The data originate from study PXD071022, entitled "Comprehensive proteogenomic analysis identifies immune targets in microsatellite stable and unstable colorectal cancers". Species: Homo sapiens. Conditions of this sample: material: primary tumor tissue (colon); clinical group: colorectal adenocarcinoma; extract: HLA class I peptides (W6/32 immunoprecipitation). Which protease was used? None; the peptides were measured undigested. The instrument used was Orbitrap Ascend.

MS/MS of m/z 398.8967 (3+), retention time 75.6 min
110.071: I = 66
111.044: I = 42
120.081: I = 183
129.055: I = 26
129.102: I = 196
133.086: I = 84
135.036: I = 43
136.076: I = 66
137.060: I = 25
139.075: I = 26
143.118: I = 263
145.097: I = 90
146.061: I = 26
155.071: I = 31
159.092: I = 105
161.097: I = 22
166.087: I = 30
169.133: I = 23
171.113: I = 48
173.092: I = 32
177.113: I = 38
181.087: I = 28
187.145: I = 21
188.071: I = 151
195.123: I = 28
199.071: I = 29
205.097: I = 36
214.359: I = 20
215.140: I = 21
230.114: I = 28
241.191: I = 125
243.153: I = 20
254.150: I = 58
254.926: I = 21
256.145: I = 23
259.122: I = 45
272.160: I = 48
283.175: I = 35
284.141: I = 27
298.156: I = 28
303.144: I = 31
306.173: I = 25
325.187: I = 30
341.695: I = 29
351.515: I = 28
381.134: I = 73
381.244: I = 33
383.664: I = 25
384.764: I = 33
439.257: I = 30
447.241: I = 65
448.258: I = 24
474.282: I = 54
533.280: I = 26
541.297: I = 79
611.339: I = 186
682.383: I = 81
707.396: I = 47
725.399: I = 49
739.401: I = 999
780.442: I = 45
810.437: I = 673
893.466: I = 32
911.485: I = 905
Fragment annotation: 110.071 (Imm-H) | 143.118 (a2) | 145.097 (internal-TA-28) | 159.092 (Imm-W) | 171.113 (b2) | 173.092 (internal-TA) | 187.145 (internal-IT-28) | 205.097 (y1) | 215.140 (internal-IT) | 230.114 (internal-TAG) | 254.150 (internal-GIT-18) | 272.160 (internal-GIT) | 306.173 (y4(2+)) | 341.695 (y5(2+)) | 439.257 (b9(2+)) | 447.241 (y8-18(2+)) | 474.282 (y3) | 541.297 (y10(2+)) | 611.339 (y4) | 682.383 (y5) | 739.401 (y6) | 810.437 (y7) | 893.466 (y8-18) | 911.485 (y8)
Match: LGITAGAHRLW
ID confidence: very high, 99%
Calculated mass: 1193.6669 Da | Cleavages seen: 10 of 10 | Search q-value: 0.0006 | Source protein: Stearoyl-CoA desaturase (SCD, O00767) | Protein positions: 113-123 | Organism: Homo sapiens | Measured neutral mass: 1193.668 Da | Order not fixed by the main ion series: none